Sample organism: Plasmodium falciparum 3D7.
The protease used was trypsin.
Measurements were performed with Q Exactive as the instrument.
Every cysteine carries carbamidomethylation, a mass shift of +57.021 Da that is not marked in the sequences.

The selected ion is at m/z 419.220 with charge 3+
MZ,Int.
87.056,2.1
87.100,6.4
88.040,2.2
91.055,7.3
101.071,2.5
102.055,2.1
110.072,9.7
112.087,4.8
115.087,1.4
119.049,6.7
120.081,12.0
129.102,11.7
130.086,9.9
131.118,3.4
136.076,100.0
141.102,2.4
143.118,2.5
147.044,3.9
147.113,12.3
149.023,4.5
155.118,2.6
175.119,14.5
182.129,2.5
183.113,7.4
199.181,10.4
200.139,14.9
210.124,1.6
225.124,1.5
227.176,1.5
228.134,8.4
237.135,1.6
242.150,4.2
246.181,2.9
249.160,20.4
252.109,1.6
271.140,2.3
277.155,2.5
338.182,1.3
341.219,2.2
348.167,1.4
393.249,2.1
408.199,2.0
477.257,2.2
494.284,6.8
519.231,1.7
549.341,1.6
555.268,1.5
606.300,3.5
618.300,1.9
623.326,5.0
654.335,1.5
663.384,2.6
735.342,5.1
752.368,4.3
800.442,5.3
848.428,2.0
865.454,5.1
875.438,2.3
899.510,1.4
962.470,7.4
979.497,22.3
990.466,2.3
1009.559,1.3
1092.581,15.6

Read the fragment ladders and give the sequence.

Converting the precursor at m/z 419.220 (3+) to neutral mass gives 1254.638 Da.

The y series is read from the C-terminus and starts from water plus a proton (19.018):
y1 175.119: +156.101 = R
y3 494.284: +319.165 = a mass that would fit R + Y
y4 623.326: +129.042 = E
y5 752.368: +129.042 = E
y6 865.454: +113.086 = L/I
y7 979.497: +114.043 = N
y8 1092.581: +113.084 = L/I
What is left from the last y ion to MH+: 163.06 = Y

Putting the steps together: YLNLEE{319.165}R. This is not a full sequence. L stands for leucine or isoleucine, which have the same mass.

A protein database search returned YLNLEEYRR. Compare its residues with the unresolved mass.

The gap of 319.165 is YR, calculated 319.164.
The peptide's calculated mass is 1254.636 Da.

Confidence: 0.99
Interpreted peaks:
- 87.06: immonium N
- 102.06: immonium E
- 112.09: immonium R-17
- 136.08: immonium Y
- 175.12: y1
- 200.14: LN-28 internal
- 228.13: LN internal
- 249.16: a2
- 277.16: b2
- 341.22: LNL internal
- 477.26: y3-17
- 494.28: y3
- 606.30: y4-17
- 623.33: y4
- 735.34: y5-17
- 752.37: y5
- 848.43: y6-17
- 865.45: y6
- 962.47: y7-17
- 979.50: y7
- 1092.58: y8
Further peaks fit a co-eluting peptide: LLQVHNGVFVK (3+, m/z 418.58): y1 147.11, b2 227.18, y2 246.18, y3 393.25, y5 549.34, y6 663.38, y7 800.44, y8 899.51